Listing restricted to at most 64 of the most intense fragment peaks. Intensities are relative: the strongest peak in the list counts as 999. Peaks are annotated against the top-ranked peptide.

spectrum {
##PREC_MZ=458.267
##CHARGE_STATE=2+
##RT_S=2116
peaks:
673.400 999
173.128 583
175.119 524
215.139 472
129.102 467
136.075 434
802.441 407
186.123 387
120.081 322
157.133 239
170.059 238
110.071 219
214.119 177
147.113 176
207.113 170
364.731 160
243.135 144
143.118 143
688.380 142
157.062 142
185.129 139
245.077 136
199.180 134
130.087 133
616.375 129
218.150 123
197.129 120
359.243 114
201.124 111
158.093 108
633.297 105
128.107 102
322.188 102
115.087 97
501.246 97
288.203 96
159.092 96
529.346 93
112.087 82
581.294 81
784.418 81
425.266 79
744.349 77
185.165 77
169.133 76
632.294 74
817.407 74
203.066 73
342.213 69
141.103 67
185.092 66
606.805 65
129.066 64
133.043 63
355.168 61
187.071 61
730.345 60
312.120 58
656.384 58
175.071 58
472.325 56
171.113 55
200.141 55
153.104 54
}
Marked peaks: imm(R-NH3) 112.09; y1-NH3 158.09; y1 175.12; a2 215.14; b2 243.14; y2 288.20; y3-NH3 342.21; y3 359.24; y4 472.33; y5 529.35; y6 616.38; y7 673.40; y8 802.44
ID: LEGSGLALR - confident
Modified residues: none
Formula: C39H70N12O13
Monoisotopic mass: 914.5185 Da
Cleavages seen: 8 of 8
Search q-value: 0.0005
Organism: Homo sapiens
Termini: one end was not made by the enzyme
Order not shown by the fragments: none

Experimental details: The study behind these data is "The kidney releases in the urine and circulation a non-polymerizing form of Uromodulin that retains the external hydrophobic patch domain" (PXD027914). The sample analysed here came from Homo sapiens. The sample: material: urine; method: Orbitrap Exploris 480, FAIMS 3 compensation voltages, 180 min gradient. Peptides were generated by digestion with trypsin. The technique used to fragment the peptides was HCD.